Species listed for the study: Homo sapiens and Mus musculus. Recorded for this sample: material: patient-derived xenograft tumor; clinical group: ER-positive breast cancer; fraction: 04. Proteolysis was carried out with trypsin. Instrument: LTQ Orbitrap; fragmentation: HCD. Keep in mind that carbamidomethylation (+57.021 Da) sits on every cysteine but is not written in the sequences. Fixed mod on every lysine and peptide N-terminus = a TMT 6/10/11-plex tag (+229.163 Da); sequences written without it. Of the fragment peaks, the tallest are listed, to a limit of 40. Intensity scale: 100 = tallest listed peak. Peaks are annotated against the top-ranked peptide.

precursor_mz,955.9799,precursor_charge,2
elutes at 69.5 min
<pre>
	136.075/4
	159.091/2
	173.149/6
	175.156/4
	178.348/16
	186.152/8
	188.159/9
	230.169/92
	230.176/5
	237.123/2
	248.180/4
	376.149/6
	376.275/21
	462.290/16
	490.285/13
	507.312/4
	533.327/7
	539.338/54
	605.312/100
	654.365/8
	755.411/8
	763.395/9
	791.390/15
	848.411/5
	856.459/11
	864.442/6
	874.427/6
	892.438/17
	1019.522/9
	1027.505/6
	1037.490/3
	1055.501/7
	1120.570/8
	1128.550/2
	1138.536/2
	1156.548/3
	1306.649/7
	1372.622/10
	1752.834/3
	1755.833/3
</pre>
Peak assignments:
y1: 376.28
y2: 539.34
y3: 654.37
y4: 755.41
y5: 856.46
y6: 1019.52
y7: 1120.57
y8: 1306.65
b2: 490.29
b3: 605.31
b4: 791.39
b5: 892.44
b6: 1055.50
b7: 1156.55
b9: 1372.62
b5-H2O: 874.43
b6-H2O: 1037.49
b7-H2O: 1138.54
a2: 462.29
a4: 763.40
a5: 864.44
a6: 1027.51
a7: 1128.55
imm. Y: 136.08
imm. W: 159.09
whole tag: 230.17
Possible peptides:
  PYDWTYTTDYK 0.99
Mods: only the fixed ones
Calculated mass: 1909.9504 Da
Error: -2.7 ppm
Intensity explained: 84%
Precursor neutral mass: 1909.945 Da